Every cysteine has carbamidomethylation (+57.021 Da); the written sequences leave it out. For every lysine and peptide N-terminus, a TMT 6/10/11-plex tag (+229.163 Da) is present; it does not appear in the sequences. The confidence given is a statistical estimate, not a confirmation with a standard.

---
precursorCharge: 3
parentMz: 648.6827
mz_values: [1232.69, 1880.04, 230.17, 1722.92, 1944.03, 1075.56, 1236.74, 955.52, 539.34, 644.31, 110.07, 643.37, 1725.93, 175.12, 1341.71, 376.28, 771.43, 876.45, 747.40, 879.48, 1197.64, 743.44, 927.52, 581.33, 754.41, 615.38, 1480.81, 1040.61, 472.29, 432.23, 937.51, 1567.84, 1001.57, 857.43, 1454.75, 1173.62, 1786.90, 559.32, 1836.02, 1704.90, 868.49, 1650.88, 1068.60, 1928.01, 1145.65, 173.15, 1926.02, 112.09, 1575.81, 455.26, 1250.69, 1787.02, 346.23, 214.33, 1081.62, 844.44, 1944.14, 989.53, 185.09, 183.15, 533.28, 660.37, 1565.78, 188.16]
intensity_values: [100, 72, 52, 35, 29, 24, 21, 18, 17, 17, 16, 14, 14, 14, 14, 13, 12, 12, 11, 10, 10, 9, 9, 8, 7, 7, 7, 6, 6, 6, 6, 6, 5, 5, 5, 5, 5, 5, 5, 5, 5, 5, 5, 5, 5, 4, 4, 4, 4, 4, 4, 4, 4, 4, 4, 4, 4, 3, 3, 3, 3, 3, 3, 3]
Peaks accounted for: 112.09 is Imm-R-NH3, 175.12 is y(1), 230.17 is cleaved tag, 455.26 is y(4)-NH3, 472.29 is y(4), 559.32 is y(5), 615.38 is a(3), 643.37 is b(3), 660.37 is y(6), 743.44 is a(4), 747.40 is y(7), 754.41 is b(4)-NH3, 771.43 is b(4), 868.49 is b(5), 876.45 is y(8), 927.52 is a(6), 937.51 is b(6)-H2O, 955.52 is b(6), 989.53 is y(9), 1040.61 is a(7), 1068.60 is b(7), 1173.62 is y(11), 1197.64 is b(8), 1454.75 is b(11)-H2O, 1944.03 is precursor
Sequence: RQEQPSIESTSPISR - 0.99
Mods: only the fixed ones
Molecular formula: C78[13C]4H139N24[15N]O29
Calculated mass: 1943.0275 Da
Matched intensity: 36%
Backbone bonds with an ion: 10 of 14
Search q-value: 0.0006
From protein: Sickle tail protein homolog (KIAA1217, Q5T5P2)
Taxon: Homo sapiens
Neutral mass: 1943.026 Da
Stretches of unproven order: R1-E3, P12-S14

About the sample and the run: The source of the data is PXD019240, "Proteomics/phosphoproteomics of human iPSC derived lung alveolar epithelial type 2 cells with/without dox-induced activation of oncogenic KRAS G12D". The sample was taken from Homo sapiens. The sample: strain: iPSC line with NKX2-1 GFP and SFTPC tdTomato reporters; material: iPSC-derived alveolar epithelial type 2 cells; genotype: doxycycline-inducible KRAS G12D in AAVS1; extract: whole proteome; tmt mix: doxycycline vs vehicle. Digested with trypsin. These spectra were measured on Q Exactive HF-X. Processing: isotope clusters collapsed and converted to charge 1; other peaks left as measured.